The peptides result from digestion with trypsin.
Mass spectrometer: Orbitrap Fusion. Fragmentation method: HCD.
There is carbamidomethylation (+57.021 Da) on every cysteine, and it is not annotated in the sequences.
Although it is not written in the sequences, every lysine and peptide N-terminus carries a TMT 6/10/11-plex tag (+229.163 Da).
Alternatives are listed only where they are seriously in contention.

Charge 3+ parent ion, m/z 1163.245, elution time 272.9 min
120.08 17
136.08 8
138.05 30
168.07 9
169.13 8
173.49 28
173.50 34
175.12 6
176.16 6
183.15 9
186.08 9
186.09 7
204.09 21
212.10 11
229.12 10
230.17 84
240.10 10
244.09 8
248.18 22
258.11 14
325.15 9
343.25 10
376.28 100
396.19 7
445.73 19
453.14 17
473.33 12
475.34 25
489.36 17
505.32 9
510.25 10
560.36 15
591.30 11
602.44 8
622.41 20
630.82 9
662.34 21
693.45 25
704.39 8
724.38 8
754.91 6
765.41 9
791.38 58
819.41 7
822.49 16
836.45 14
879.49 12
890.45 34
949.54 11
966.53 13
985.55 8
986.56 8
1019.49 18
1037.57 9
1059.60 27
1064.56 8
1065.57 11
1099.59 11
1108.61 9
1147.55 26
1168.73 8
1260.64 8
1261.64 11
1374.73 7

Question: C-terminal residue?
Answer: K = lysine.

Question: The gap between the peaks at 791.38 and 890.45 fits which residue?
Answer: The difference is 99.07, which corresponds to valine (V), residue mass 99.07.

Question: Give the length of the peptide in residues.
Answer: It contains 27 residues.

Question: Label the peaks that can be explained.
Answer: y1 = 376.28, y2 = 475.34, y3 = 622.41, y4 = 693.45, y5 = 822.49, y6 = 985.55, y7 = 1099.59, b3 = 591.30, b4 = 662.34, b5 = 791.38, b6 = 890.45, b7 = 1019.49, b8 = 1147.55, b9 = 1260.64, imm. F = 120.08, imm. Y = 136.08, tag ion = 230.17, y6 isotope = 986.56, b9 isotope = 1261.64

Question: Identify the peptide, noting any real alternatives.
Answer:
1) MTEAEVEQLLAGQEDANGCINYEAFVK (0.99)

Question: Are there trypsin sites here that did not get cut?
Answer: It has none.

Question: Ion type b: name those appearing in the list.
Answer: b3, b4, b5, b6, b7, b8 and b9.

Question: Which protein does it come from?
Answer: Myosin light chain 4 (MYL4, F1RRT2), residues 166 to 192; it is shared, with other genes numbering 1.

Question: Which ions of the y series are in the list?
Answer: y1, y2, y3, y4, y5, y6 and y7.